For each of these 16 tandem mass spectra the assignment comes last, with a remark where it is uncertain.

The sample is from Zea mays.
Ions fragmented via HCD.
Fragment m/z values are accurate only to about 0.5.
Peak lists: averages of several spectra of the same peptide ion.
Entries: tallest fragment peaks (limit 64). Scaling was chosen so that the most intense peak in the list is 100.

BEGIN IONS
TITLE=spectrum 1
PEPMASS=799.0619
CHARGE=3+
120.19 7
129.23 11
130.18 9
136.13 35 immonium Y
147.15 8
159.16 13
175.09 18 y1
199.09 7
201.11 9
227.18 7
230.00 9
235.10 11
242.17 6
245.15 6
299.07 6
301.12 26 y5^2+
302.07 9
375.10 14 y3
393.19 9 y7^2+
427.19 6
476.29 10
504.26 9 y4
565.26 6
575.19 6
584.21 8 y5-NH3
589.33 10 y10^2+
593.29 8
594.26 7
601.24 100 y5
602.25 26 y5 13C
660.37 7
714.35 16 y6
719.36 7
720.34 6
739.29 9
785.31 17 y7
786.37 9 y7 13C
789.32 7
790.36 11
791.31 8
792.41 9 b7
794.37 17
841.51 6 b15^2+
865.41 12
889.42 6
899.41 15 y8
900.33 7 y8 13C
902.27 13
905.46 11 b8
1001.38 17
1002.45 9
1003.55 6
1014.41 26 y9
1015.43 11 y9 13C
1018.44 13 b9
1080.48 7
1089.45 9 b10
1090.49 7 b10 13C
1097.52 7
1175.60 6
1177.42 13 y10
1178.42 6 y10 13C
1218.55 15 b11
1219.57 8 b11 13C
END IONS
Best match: GMLQPHQIIAEYN(deam)NAIPEAER
Match probability: 75%
Competing matches: GMLQPHQIIAEYNN(deam)AIPEAER (25%)
Protein match: Sucrose synthase 2 (SUS1, P49036)

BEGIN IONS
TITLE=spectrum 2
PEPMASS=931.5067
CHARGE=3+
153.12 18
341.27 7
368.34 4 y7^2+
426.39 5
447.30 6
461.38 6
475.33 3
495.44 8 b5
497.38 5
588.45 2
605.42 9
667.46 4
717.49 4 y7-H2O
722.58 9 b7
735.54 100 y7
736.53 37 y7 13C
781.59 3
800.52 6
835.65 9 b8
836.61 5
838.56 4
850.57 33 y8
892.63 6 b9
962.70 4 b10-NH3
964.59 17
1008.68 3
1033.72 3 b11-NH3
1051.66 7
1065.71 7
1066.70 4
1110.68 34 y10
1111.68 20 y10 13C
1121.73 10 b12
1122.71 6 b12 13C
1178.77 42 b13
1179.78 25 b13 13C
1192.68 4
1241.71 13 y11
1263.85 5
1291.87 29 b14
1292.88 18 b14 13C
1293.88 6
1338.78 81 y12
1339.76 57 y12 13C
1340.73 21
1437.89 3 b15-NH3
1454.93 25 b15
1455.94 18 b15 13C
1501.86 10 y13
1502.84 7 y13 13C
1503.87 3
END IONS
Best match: KPGVIINIGSAAGLYPMFLDPVYSAAK
Match probability: 90%
PTMs: none
Matched intensity: 79%
Stretches of unproven order: K1-I5, I6-N7, S10-A12, F18-L19, P21-K27

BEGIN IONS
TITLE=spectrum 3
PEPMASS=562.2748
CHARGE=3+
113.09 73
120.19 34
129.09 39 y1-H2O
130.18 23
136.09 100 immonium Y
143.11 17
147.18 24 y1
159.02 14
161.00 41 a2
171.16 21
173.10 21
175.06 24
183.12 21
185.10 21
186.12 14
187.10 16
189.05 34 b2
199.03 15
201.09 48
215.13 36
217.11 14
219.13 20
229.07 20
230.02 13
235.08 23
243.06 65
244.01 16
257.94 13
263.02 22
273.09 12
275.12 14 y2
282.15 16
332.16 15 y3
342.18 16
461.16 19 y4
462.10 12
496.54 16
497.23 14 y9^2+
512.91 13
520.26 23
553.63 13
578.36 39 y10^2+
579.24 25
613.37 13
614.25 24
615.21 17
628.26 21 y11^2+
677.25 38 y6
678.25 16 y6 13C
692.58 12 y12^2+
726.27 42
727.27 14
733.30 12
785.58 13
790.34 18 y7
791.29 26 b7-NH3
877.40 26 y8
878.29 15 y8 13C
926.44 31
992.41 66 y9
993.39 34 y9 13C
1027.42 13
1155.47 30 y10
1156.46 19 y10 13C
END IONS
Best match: GMLEVYN(deam)SLSEEGKK
Match probability: 99%
PTMs: deamidation on N7
Matched intensity: 41%
Stretches of unproven order: G1-M2, S10-E11

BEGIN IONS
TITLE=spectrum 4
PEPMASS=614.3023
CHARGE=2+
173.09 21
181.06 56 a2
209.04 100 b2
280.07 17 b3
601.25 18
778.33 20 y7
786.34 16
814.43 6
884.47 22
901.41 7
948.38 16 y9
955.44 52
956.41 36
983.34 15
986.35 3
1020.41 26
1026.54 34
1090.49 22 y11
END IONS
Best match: HAAAVLC(cam)GM(ox)GPK
Match probability: 90%
PTMs: carbamidomethylation on C7 and oxidation on M9
Matched intensity: 47%
Stretches of unproven order: A4-V5, L6-K12

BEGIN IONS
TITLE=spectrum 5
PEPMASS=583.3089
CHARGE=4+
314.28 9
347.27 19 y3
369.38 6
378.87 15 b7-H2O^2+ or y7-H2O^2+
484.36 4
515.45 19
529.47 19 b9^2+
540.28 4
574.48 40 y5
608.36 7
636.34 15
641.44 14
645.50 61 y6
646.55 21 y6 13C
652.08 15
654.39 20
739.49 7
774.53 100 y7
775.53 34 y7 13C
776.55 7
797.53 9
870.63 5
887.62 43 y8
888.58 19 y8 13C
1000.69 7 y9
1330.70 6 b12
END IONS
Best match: HTLHTSPPWGSELLEAINSLK
Match probability: 90%
PTMs: none
Matched intensity: 73%
Stretches of unproven order: H1-W9, G10-E12, I17-N18, S19-K21

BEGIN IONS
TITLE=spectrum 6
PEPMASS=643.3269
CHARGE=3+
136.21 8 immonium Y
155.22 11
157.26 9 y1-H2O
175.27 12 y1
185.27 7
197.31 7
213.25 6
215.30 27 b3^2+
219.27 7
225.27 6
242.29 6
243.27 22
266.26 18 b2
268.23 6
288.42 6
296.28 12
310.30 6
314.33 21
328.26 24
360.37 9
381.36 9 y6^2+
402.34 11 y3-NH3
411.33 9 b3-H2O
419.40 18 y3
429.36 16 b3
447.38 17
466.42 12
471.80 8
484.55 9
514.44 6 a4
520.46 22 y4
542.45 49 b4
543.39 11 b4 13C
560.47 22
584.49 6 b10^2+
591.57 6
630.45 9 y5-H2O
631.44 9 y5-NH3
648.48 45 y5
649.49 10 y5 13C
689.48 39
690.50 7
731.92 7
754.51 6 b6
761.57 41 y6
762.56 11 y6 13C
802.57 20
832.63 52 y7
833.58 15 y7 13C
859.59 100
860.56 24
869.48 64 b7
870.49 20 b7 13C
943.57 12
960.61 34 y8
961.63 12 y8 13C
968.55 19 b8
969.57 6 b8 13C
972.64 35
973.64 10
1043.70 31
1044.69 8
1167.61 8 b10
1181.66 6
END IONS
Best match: HQYLPDDVQAIQTPFR
Match probability: 99%
PTMs: none
Matched intensity: 53%
Stretches of unproven order: H1-Q2, P5-D6, P14-F15

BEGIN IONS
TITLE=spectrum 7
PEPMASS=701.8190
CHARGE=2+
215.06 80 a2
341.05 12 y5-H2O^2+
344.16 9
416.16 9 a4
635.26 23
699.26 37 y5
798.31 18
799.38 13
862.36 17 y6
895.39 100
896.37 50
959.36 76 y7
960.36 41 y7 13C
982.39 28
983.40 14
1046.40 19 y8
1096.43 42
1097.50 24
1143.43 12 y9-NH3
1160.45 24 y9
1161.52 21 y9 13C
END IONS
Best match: IENSPYTFEM(ox)R
Match probability: 99%
PTMs: oxidation on M10
Matched intensity: 52%
Stretches of unproven order: I1-E2, T7-R11

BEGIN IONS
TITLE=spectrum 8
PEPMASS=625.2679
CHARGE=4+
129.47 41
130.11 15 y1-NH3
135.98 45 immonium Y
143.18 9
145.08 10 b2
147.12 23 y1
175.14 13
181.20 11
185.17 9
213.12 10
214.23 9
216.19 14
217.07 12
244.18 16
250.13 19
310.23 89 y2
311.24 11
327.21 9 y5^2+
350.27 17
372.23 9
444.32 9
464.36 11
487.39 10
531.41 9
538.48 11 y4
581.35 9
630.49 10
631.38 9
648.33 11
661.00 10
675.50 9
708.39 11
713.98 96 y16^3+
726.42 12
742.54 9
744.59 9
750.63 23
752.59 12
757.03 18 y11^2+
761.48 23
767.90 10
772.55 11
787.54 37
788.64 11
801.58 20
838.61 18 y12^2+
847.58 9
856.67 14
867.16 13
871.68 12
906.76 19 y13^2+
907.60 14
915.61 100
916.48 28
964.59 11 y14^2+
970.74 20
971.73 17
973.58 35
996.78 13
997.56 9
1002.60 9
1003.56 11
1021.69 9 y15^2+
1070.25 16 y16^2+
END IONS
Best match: GSSQPNDHYC(cam)WMRPEDIDYK
Match probability: 99%
PTMs: carbamidomethylation on C10
Matched intensity: 33%
Stretches of unproven order: G1-S2, S3-Q4, C10-E15, I17-D18

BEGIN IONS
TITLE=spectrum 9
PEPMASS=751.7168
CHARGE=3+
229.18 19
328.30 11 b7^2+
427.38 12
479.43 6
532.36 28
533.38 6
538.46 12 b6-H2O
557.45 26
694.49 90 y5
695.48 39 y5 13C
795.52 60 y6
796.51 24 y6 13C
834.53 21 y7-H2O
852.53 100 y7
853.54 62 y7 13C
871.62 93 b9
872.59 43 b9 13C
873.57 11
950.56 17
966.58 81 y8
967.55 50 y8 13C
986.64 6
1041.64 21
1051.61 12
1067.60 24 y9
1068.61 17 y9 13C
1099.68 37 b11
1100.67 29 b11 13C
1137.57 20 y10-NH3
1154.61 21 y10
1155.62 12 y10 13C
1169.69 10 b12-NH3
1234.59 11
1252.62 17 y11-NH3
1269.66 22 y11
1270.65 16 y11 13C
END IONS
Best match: KGGSLLVTDLDSTNGTYINER
Match probability: 90%
PTMs: none
Matched intensity: 84%
Stretches of unproven order: K1-V7, T8-D9, Y17-R21

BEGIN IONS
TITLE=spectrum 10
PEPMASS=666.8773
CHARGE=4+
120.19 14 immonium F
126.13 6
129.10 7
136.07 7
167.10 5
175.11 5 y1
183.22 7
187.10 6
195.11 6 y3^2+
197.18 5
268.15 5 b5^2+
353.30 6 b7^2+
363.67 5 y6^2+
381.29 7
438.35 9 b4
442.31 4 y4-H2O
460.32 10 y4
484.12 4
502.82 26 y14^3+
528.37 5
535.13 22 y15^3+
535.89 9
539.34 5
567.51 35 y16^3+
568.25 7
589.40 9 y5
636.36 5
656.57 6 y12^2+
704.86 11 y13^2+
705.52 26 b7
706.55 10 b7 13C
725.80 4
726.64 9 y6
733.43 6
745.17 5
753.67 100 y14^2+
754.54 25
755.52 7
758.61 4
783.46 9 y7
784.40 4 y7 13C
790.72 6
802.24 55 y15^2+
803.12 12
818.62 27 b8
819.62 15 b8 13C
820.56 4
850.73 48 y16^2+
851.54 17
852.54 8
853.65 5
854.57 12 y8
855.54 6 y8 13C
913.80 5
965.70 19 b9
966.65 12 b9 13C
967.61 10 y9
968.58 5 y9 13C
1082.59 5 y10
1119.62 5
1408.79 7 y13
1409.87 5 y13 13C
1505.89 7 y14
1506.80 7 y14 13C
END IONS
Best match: KPVIPIGLFPPPPTQDIAGHEATLR
Match probability: 99%
PTMs: none
Matched intensity: 74%
Stretches of unproven order: K1-I4, I6-G7, T14-Q15, T23-L24

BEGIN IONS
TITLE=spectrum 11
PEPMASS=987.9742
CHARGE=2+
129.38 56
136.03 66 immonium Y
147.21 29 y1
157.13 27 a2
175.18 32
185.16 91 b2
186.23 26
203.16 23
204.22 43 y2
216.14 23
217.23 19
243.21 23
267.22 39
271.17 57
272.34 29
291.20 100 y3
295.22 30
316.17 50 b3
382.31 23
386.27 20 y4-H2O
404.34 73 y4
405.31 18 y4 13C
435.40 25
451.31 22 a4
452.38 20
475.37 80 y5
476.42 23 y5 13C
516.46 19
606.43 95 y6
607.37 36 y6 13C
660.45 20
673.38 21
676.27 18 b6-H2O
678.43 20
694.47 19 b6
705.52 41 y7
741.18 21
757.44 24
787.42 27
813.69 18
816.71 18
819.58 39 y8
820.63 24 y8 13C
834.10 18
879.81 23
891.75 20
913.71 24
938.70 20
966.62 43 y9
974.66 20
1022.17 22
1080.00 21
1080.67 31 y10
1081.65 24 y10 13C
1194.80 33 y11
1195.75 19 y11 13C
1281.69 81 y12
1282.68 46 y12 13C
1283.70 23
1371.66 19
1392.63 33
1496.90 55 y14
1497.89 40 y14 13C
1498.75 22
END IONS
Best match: IAMYSQSNNFNVMALSGK
Match probability: 99%
PTMs: none
Matched intensity: 59%
Stretches of unproven order: I1-A2, S5-Q6

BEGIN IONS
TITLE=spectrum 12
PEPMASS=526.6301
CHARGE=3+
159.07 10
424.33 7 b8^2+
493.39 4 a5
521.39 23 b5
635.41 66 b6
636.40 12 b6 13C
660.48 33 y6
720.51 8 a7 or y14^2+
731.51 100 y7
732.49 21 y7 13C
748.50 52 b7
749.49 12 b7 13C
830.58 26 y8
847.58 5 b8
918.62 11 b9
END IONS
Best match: HAVNVNLVAVIDGTR
Match probability: 90%
PTMs: none
Matched intensity: 97%
Stretches of unproven order: H1-V5, V10-R15

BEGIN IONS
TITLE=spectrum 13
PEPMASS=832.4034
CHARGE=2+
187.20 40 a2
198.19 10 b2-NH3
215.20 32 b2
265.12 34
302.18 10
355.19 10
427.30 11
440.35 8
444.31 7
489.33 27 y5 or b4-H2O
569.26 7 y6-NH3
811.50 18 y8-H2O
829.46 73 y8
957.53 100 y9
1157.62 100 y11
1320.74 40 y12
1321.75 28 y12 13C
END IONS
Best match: ITEYTVQENPMGPGK
Match probability: 90%
PTMs: none
Matched intensity: 85%
Stretches of unproven order: I1-T2, T5-V6, E8-K15

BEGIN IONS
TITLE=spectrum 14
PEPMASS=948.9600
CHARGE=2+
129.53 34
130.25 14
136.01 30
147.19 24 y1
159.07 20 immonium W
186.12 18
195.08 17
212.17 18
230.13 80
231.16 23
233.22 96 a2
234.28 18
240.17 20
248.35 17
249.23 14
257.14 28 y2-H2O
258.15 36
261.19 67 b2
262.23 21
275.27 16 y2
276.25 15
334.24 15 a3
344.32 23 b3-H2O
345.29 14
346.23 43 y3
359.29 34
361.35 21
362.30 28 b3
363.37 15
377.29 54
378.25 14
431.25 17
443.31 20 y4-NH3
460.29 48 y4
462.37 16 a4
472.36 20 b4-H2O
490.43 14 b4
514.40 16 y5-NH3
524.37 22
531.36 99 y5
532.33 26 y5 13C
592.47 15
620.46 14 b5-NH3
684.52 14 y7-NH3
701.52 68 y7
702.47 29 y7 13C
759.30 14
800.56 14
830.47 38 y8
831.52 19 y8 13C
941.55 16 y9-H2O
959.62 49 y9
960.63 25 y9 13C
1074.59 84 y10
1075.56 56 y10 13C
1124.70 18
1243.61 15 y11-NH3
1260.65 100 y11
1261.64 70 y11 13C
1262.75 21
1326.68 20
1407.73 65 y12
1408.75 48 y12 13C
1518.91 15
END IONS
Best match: IFTQFWDEEGIANAQK
Match probability: 99%
PTMs: none
Matched intensity: 66%
Stretches of unproven order: I1-F2, G10-I11

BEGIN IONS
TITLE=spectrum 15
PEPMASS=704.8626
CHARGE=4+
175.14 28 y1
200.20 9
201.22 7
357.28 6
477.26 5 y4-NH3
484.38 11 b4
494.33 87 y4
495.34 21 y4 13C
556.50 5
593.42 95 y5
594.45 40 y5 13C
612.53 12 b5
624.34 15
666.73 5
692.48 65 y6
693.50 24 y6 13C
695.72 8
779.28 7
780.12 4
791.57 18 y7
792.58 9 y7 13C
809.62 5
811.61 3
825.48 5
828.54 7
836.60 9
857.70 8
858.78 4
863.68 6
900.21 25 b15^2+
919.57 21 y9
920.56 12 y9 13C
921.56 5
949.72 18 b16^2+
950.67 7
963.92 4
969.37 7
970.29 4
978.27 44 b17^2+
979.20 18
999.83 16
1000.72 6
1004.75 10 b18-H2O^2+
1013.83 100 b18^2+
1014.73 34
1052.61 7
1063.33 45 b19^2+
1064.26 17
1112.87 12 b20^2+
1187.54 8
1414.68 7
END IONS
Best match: KIELKPGLYMEHDEDVGAVVVGFDR
Match probability: 99%
PTMs: none
Matched intensity: 74%
Stretches of unproven order: K1-L4, P6-D15, G22-D24

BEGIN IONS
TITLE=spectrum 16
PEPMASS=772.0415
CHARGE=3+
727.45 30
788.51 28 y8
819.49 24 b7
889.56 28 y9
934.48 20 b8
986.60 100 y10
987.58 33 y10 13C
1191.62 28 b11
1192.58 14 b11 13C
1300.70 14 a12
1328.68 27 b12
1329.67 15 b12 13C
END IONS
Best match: GGYQYHLDLSGHPTAGIGDDIK
Match probability: 90%
PTMs: none
Matched intensity: 92%
Stretches of unproven order: G1-L7, L9-G11, A15-K22